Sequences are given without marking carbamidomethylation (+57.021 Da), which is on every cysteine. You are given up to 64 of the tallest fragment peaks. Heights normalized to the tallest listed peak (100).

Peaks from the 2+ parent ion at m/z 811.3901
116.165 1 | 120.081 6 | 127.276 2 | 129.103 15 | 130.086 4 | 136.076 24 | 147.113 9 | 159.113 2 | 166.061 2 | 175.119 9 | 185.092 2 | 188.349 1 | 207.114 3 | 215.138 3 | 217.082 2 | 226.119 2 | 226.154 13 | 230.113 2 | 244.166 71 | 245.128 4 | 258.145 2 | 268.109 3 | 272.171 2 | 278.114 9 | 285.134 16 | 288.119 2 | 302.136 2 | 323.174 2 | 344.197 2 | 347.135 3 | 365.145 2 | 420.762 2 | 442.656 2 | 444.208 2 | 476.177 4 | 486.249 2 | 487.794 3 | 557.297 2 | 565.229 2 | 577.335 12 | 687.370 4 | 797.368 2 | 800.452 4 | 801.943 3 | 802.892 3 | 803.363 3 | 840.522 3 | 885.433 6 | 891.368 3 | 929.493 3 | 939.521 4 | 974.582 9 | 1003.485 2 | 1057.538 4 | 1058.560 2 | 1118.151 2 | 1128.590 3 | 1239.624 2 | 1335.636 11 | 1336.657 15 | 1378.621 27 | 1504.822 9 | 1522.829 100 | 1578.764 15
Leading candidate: (+43.01)-AYSEAQEIAEKDPK [90%]
PTMs: carbamylation on the N-terminus
Matched intensity: 41%
Cleavages seen: 9 of 13
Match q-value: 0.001
Source protein: 14-3-3 domain-containing protein (NEMVEDRAFT_v1g184113, A7S0E0)
Observed mass: 1620.766 Da
Peak assignments: 244.166 y2; 1378.621 b12; 136.076 imm(Y); 129.103 y1-H2O; 226.154 y2-H2O; 278.114 b2; 147.113 y1; 130.086 y1-NH3; 476.177 b4-H2O; 800.452 y7; 687.370 y6; 347.135 b3-H2O; 1128.590 y10; 929.493 y8; 565.229 b5; 288.119 int SEA; 1239.624 y11-H2O; 444.208 int AEKD; 365.145 b3

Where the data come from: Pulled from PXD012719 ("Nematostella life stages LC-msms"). Origin (species): Nematostella vectensis. Proteolysis was carried out with trypsin. MS/MS acquired on Q Exactive. The peak lists were processed by MaxQuant, which moves fragments of known charge to their 1+ m/z.